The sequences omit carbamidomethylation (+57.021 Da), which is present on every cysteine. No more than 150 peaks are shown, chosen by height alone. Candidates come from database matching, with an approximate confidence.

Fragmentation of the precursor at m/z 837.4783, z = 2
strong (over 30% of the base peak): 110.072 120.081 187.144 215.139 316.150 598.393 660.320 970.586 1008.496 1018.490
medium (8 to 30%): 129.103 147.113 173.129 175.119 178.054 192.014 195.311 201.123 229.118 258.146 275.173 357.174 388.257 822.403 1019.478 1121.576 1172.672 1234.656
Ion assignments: y1 +K = 147.113, y2 +Q = 275.173, y3 +I = 388.257, y5 +PI = 598.393, y9 = 970.586, y11 +AM = 1172.672, b2 +TI = 215.139, y1-H2O = 129.103, y2-NH3 = 258.146, a2 = 187.144
Rank 1: TITSVAMTSALPIIQK [90%]
Error: -0.8 ppm
Bonds covered: 7 of 15
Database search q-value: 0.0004
From protein: Perilipin-2 (PLIN2, Q99541)
Position in protein: 56-71
Organism: Homo sapiens
Observed mass: 1672.942 Da

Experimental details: Source organism: Homo sapiens. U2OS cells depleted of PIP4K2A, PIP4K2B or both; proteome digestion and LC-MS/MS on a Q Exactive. The sample: strain: U2OS; material: cells. Digestion of the proteins employed trypsin. The peptides were measured on Q Exactive.